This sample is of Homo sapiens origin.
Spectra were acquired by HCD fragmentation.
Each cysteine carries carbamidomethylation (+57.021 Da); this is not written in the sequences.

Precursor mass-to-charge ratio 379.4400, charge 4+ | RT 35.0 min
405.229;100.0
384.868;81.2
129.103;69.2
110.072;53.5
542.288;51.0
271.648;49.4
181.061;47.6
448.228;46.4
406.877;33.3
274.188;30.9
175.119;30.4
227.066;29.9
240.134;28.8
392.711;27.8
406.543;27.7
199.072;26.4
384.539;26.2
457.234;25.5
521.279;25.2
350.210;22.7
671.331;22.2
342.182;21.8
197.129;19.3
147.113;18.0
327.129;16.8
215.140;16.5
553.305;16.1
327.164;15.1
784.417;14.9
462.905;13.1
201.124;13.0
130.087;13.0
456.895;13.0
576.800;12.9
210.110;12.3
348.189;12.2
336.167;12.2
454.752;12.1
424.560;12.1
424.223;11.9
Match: EDTQKELEHMVR
Assignment confidence: very high, 99%
Close rivals: n/a
Molecular formula: C62H103N19O23S | Error: +7.5 ppm | Intensity explained: 50% | From protein: D-aminoacyl-tRNA deacylase 1 (DTD1, Q8TEA8) | Order not shown by the fragments: E1-D2, T3-Q4
Fragment ions:
110.072: immonium H
175.119: y1
227.066: b2-H2O
271.648: y4++
274.188: y2
327.164: y5-H2O++
336.167: y5++
392.711: y6++
405.229: y3
424.223: y10+++
424.560: y10+++ M+1
448.228: y7-H2O++
457.234: y7++
521.279: y8++
542.288: y4
576.800: y9-NH3++
671.331: y5
784.417: y6